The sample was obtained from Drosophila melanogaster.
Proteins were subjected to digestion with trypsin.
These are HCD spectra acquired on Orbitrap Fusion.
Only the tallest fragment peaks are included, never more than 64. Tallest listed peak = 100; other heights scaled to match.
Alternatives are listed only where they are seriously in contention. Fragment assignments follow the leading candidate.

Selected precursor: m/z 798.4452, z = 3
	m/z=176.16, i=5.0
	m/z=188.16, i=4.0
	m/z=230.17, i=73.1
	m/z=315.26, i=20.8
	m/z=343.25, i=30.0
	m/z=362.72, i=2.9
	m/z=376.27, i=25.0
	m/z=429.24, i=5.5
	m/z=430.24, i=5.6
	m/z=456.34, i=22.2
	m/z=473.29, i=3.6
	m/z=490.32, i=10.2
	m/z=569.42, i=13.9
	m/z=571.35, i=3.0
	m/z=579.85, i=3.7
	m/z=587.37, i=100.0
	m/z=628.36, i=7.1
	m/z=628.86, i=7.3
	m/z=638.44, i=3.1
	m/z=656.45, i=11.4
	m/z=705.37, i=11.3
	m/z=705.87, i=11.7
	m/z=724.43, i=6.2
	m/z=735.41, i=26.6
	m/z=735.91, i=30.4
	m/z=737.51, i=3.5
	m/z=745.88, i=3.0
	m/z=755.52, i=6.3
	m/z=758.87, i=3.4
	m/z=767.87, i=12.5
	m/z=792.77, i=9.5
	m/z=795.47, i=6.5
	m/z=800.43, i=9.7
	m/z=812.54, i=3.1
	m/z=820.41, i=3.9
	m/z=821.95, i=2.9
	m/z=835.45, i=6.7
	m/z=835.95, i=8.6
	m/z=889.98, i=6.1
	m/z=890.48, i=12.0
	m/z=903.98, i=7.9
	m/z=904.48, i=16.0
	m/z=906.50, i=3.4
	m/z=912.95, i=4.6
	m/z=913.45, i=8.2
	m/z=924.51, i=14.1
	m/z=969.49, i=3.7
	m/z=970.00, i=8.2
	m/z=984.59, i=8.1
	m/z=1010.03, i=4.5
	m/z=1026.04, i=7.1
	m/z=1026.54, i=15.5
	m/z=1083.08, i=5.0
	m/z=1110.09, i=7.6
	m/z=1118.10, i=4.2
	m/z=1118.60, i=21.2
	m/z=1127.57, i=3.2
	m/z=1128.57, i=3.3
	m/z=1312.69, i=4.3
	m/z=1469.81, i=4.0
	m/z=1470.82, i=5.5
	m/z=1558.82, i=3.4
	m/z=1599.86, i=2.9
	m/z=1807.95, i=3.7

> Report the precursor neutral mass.
2392.314 Da, i.e. (m/z − 1.00728) × 3.

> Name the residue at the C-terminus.
K, lysine.

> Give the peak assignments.
- y1, 376.27
- y2, 490.32
- y3, 587.37
- y4, 724.43
- y4²⁺, 362.72
- y5, 795.47
- y6, 924.51
- y10²⁺, 705.37
- y15²⁺, 912.95
- y16²⁺, 969.49
- y17²⁺, 1026.04
- b1, 343.25
- b2, 456.34
- b3, 569.42
- b4, 656.45
- b5, 755.52
- b6, 812.54
- b8, 984.59
- b10²⁺, 628.36
- b12, 1469.81
- b12²⁺, 735.41
- b14²⁺, 835.45
- b15²⁺, 903.98
- y2-NH3, 473.29
- y6-H2O, 906.50
- b4-H2O, 638.44
- b5-H2O, 737.51
- a1, 315.26
- precursor-NH3³⁺, 792.77
- tag ion, 230.17
- b10²⁺ isotope, 628.86
- y10²⁺ isotope, 705.87
- b12²⁺ isotope, 735.91
- b14²⁺ isotope, 835.95
- b15²⁺ isotope, 904.48
- y15²⁺ isotope, 913.45
- y16²⁺ isotope, 970.00
- y17²⁺ isotope, 1026.54
- b12 isotope, 1470.82

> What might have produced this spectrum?
(tmt)-ILLSVGGDRDVDEAHPNK(tmt) (prob. 0.99)

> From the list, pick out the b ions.
b1, b2, b3, b4, b5, b6, b8, b10, b12, b14 and b15.

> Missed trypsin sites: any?
The enzyme failed to cut after R9, giving a count of 1.

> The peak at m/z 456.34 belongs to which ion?
You are looking at b2 at m/z 456.34, which corresponds to the first 2 residues (IL), charge 1+.